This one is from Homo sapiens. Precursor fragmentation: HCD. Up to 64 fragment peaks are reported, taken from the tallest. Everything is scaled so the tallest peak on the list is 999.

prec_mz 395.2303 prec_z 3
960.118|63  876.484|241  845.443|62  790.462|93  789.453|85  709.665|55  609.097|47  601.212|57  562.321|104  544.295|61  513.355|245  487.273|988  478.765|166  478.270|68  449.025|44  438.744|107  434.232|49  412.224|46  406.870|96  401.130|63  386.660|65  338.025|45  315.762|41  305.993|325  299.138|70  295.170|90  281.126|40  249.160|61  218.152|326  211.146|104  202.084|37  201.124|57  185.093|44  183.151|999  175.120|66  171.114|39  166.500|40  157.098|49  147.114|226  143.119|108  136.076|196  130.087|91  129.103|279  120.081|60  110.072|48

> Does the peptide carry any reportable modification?
No, there is none to report.

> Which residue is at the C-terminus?
K, lysine.

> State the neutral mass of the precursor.
1182.669 Da, from (m/z − 1.00728) × 3.

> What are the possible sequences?
PIPSNLKSEAK, 99%

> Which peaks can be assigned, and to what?
183.151 = a2+, 487.273 = y9++, 218.152 = y2+, 129.103 = y1-H2O+, 876.484 = y8+, 147.114 = y1+, 438.744 = y8++, 211.146 = b2+, 562.321 = y5+, 130.087 = y1-NH3+, 789.453 = y7+, 299.138 = PSN internal, 478.270 = y9-H2O++, 201.124 = y2-NH3+, 157.098 = PS-CO internal, 434.232 = y4+, 412.224 = IPSN internal, 185.093 = PS internal, 281.126 = PSN-H2O internal, 202.084 = SN internal

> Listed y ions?
y1, y2, y4, y5, y7, y8 and y9.

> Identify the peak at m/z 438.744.
The peak at m/z 438.744 is the ion y8++, which here means the last 8 residues (SNLKSEAK), charge 2+.

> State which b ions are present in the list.
b2.